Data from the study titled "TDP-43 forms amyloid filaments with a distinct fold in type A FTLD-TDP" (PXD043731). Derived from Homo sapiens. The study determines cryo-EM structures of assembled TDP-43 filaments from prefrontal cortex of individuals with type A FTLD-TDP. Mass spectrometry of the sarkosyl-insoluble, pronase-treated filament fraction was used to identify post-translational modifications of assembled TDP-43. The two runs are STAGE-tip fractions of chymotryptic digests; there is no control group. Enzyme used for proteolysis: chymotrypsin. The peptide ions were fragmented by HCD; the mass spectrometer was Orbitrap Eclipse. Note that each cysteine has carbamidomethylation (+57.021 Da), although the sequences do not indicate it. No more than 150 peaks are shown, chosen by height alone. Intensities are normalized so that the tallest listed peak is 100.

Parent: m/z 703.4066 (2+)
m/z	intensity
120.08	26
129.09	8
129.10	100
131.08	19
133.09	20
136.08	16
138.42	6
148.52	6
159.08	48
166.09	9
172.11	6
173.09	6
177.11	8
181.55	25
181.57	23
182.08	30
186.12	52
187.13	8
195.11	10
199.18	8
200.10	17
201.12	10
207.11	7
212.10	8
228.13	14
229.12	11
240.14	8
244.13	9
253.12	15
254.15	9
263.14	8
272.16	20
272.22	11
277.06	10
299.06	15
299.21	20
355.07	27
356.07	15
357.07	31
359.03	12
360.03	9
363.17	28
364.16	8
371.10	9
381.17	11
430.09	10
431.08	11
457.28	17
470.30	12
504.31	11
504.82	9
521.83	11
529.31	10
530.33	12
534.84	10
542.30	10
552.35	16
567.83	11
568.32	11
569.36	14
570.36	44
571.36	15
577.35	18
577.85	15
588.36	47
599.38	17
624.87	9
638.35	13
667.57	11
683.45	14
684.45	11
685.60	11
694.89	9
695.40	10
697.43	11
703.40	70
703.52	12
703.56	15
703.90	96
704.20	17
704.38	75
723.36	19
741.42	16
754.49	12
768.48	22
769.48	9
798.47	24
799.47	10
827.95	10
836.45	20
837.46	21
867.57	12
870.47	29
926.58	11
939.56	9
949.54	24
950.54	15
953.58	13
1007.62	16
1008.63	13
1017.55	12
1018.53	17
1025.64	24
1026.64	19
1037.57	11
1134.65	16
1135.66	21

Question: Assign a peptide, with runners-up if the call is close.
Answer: {"SALGKLLDKVQAY": 0.99}

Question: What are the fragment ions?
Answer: 131.08 (a2), 136.08 (immonium Y), 159.08 (b2), 182.08 (y1), 253.12 (y2), 254.15 (b3-H2O), 272.16 (b3), 299.21 (int(LGK)), 363.17 (y3-H2O), 381.17 (y3), 457.28 (b5), 470.30 (int(KLLD)), 504.31 (b10-H2O++), 504.82 (b10-H2O++ 13C), 552.35 (b6-H2O), 567.83 (y10++), 570.36 (b6), 571.36 (b6 13C), 577.35 (b11++), 577.85 (b11++ 13C), 683.45 (b7), 684.45 (b7 13C), 694.89 (p-NH3++), 703.40 (p++), 703.90 (p++ 13C), 723.36 (y6), 798.47 (b8), 799.47 (b8 13C), 836.45 (y7), 837.46 (y7 13C), 926.58 (b9), 949.54 (y8), 950.54 (y8 13C), 1007.62 (b10-H2O), 1008.63 (b10-H2O 13C), 1025.64 (b10), 1026.64 (b10 13C), 1134.65 (y10), 1135.66 (y10 13C)

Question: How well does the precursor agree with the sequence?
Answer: Calculated m/z: 703.4061; error: +0.7 ppm.

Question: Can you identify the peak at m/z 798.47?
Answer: At m/z 798.47 the ion is b8, which denotes the first 8 residues (SALGKLLD), charge 1+.

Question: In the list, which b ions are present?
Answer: b2, b3, b5, b6, b7, b8, b9, b10 and b11.